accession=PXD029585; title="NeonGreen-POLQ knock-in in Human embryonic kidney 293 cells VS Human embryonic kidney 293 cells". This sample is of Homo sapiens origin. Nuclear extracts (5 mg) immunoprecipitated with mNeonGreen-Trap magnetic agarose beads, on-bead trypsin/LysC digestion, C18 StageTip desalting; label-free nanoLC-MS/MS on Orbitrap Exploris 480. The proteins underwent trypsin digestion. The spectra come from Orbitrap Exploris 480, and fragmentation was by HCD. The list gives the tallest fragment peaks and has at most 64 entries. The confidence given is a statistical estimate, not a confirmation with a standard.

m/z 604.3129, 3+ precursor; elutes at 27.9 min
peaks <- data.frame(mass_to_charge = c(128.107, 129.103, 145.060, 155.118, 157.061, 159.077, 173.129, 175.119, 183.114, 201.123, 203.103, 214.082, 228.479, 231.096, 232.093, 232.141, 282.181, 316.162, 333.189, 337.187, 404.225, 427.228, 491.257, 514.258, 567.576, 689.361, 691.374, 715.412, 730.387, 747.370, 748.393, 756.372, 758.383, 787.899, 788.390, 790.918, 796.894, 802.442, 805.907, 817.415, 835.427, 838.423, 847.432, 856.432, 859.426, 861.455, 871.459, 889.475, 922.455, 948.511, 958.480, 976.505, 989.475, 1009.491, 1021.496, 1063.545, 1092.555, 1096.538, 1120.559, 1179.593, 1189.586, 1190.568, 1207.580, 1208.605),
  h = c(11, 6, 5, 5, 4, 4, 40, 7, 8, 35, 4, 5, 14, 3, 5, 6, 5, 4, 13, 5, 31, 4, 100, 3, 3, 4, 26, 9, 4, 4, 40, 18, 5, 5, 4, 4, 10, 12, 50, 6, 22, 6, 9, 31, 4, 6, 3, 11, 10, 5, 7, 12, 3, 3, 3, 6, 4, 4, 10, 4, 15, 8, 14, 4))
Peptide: VTVSRATSSSSGSLSATGR - secure
Modified residues: none; Molecular formula: C71H127N25O30; Calculated mass: 1809.9181 Da; Precursor mass error: -0.7 ppm; Bond coverage: 15 of 18; Source protein: Lamin-B2 (LMNB2, Q03252); Protein positions: 412-430; Precursor neutral mass: 1809.917 Da; Order taken from the database: S4-T7
Ions assigned:
| m/z | ion |
|---|---|
| 145.060 | int(SG) |
| 159.077 | int(SA) |
| 173.129 | a2 |
| 175.119 | y1 |
| 183.114 | b2-18 |
| 201.123 | b2 |
| 214.082 | int(SSG-18) |
| 232.093 | int(SSG) |
| 232.141 | y2 |
| 282.181 | b3-18 |
| 316.162 | y3-17 |
| 333.189 | y3 |
| 337.187 | y7-18^2 |
| 404.225 | y4 |
| 491.257 | y5 |
| 691.374 | y7 |
| 715.412 | b7 |
| 730.387 | y8-18 |
| 747.370 | y16-18^2 |
| 748.393 | y8 |
| 756.372 | y16^2 |
| 802.442 | b8 |
| 805.907 | y17^2 |
| 817.415 | y9-18 |
| 835.427 | y9 |
| 847.432 | y18-18^2 |
| 856.432 | y18^2 |
| 871.459 | b9-18 |
| 889.475 | b9 |
| 922.455 | y10 |
| 948.511 | a10 |
| 976.505 | b10 |
| 1009.491 | y11 |
| 1063.545 | b11 |
| 1120.559 | b12 |
| 1179.593 | a13 |
| 1189.586 | b13-18 |
| 1190.568 | b13-17 |
| 1207.580 | b13 |